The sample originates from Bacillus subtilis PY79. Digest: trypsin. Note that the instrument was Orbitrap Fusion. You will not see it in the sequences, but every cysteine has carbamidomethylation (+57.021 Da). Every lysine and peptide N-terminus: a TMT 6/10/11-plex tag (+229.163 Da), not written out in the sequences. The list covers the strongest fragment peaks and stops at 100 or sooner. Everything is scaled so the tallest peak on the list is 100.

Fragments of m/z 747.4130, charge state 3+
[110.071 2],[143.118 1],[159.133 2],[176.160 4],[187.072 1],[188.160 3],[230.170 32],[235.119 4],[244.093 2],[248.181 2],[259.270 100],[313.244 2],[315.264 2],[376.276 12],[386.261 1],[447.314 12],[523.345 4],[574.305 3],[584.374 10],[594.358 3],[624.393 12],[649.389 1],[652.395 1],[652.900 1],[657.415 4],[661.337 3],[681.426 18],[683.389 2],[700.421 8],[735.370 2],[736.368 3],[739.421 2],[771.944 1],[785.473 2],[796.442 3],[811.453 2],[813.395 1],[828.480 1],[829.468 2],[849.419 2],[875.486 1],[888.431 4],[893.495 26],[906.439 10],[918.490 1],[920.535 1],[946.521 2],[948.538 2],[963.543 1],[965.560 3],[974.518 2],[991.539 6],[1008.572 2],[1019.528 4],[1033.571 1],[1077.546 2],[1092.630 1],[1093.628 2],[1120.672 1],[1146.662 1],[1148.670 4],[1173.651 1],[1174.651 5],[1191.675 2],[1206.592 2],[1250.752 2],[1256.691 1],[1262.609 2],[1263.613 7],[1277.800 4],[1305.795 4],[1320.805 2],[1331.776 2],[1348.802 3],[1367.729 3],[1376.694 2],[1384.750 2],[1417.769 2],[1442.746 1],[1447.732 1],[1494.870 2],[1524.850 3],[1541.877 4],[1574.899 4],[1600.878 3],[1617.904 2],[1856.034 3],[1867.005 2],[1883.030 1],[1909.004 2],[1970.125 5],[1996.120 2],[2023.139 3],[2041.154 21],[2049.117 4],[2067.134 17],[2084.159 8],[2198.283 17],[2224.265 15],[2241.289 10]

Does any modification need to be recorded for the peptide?
Negative.

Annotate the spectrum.
376.276 is y1+ +K, 447.314 is y2+ +A, 584.374 is y3+ +H, 681.426 is y4+ +P, 574.305 is b3+ +ESQ, 661.337 is b4+ +S, 849.419 is b6+ +ST, 906.439 is b7+ +G, 1019.528 is b8+ +I, 1262.609 is b11+ +GEG, 888.431 is b7-H2O+, 110.071 is Imm-H, 230.170 is tag ion

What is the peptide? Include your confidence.
#1 ESQSSTGIGEGIAIPHAK - firm

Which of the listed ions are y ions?
y1, y2, y3 and y4.

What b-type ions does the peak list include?
b3, b4, b6, b7, b8 and b11.

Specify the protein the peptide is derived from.
PTS system fructose-specific EIIABC component (fruA, P71012), residues 52 to 69.